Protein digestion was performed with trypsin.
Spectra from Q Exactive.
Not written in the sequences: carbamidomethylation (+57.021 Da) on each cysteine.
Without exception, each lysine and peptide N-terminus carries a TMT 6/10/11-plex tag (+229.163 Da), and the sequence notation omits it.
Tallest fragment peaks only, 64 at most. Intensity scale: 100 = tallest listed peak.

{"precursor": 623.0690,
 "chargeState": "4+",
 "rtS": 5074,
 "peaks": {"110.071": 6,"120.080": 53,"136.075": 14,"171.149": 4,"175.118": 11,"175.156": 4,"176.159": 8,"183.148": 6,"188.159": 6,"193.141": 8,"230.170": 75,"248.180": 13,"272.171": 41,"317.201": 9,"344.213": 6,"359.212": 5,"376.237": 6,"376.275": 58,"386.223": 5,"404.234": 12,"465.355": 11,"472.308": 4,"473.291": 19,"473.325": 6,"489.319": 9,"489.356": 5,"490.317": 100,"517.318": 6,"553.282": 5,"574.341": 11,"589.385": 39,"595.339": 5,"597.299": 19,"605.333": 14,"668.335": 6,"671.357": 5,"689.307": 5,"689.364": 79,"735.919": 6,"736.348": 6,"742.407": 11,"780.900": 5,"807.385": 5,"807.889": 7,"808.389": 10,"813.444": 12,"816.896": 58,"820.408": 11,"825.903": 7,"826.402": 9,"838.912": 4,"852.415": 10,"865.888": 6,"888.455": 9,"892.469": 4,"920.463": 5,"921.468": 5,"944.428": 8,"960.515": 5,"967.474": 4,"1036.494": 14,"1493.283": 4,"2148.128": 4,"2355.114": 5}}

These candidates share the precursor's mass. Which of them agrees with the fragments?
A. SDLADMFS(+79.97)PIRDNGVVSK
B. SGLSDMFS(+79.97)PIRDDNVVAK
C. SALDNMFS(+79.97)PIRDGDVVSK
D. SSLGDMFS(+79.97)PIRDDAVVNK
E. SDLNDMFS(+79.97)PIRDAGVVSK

Which one? D, SSLGDMFS(+79.97)PIRDDAVVNK.

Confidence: very strong, 99%
Marked peaks:
ion	m/z
imm. F	120.080
whole tag	230.170
b_1	317.201
a_2	376.237
y_1	376.275
b_2-H2O	386.223
b_2	404.234
y_2-H2O	472.308
y_2-NH3	473.291
a_3	489.319
y_2	490.317
b_3	517.318
b_4	574.341
y_3	589.385
internal-PIRDD	597.299
internal-PIRDDA	668.335
b_5-H2O	671.357
b_5	689.364
b_13-H3PO4++	816.896
b_6	820.408
b_14-H3PO4++	852.415
b_13++	865.888
b_7	967.474
b_8-H3PO4	1036.494